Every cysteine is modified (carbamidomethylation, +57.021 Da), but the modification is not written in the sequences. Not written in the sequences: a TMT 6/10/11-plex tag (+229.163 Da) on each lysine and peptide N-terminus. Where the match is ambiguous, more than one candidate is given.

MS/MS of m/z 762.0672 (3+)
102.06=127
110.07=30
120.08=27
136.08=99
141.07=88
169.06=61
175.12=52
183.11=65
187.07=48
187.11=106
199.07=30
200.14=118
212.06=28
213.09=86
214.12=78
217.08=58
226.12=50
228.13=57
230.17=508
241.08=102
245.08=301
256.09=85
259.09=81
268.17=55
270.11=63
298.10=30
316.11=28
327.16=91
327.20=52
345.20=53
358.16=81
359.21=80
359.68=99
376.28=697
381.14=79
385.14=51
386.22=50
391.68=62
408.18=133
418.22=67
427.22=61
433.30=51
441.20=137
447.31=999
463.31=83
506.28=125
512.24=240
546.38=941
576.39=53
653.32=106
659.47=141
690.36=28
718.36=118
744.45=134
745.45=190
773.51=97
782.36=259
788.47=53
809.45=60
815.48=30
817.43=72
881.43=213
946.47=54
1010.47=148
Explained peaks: y_1 at 376.28, y_2 at 447.31, y_3 at 546.38, y_4 at 659.47, y_5 at 773.51, b_1 at 359.21, b_2 at 506.28, b_3 at 653.32, b_4 at 782.36, b_5 at 881.43, b_6 at 1010.47, b_4-CH4SO at 718.36, b_5-CH4SO at 817.43, b_6-CH4SO at 946.47, int. EG-H2O at 169.06, int. EG at 187.07, int. TD-H2O at 199.07, int. NI-CO at 200.14, int. VN at 214.12, int. TD at 217.08, int. NI at 228.13, int. EE-H2O at 241.08, int. EE at 259.09, int. EEG-H2O at 298.10, int. EEG at 316.11, int. VNI at 327.20, int. EVE at 358.16, imm E at 102.06, imm F at 120.08, cleaved tag at 230.17
Top hit: EFM(ox)EVEEGTDVNIVAK - 0.99
Molecular formula: C94[13C]8H164N20[15N]2O34S | Monoisotopic mass: 2283.1710 Da | Share of listed intensity explained: 66% | Backbone bonds with an ion: 11 of 15 | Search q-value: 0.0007 | Protein: Titin (Ttn, A2ASS6)

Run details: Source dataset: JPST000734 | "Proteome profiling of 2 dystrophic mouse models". Sample: Mus musculus. Sample details: strain: C57BL/6 background; material: tibialis anterior muscle; health: mixed: healthy and Duchenne muscular dystrophy models; time: 80 weeks of age; multiplexed genotypes: wild type, mdx, mdx52 (3 mice each); fraction: IEF fraction 01. The digesting enzyme was trypsin. Mass spectrometer: Q Exactive. Fragmentation method: HCD.